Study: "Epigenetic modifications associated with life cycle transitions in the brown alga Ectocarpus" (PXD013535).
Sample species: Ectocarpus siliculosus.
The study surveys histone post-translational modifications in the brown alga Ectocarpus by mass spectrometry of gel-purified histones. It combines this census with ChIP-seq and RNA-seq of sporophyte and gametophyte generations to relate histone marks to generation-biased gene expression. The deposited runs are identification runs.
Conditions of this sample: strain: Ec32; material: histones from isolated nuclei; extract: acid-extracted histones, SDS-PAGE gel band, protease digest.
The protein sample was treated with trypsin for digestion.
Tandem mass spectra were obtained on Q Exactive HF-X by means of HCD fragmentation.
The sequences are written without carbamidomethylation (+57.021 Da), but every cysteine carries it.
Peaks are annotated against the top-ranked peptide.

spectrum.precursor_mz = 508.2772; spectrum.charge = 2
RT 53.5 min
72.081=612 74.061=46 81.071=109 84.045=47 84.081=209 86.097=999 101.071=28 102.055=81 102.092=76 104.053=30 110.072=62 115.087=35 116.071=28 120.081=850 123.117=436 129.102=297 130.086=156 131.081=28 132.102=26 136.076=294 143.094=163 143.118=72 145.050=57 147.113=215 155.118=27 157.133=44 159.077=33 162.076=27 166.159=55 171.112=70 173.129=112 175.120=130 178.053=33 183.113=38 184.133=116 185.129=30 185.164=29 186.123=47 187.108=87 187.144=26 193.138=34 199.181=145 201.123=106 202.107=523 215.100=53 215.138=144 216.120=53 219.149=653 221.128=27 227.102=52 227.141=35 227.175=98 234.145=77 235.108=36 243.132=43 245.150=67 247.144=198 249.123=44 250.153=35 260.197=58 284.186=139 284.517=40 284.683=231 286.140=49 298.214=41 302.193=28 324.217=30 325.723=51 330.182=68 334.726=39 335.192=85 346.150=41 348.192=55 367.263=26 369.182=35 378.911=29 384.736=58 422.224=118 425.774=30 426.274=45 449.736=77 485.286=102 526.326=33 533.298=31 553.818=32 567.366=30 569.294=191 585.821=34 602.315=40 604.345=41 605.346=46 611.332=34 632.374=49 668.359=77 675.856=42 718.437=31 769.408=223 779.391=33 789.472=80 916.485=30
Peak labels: 147.113: y1 +K; 234.145: y2 +S; 335.192: y3 +T; 422.224: y4 +S; 569.294: y5 +F; 668.359: y6 +V; 769.408: y7 +T; 916.485: y8 +F; 247.144: b2 +VF; 348.192: b3 +T; 129.102: y1-H2O; 130.086: y1-NH3; 449.736: y8-H2O^2+; 330.182: b3-H2O; 219.149: a2; 72.081: imm(V); 74.061: imm(T); 84.081: imm(K-NH3); 120.081: imm(F)
Plausible peptides:
- VFTVFSTSK (confident)
Formula: C48H74N10O14
Error: +1.2 ppm
Matched intensity: 39%
Bonds covered: 8 of 8
Order not shown by the fragments: none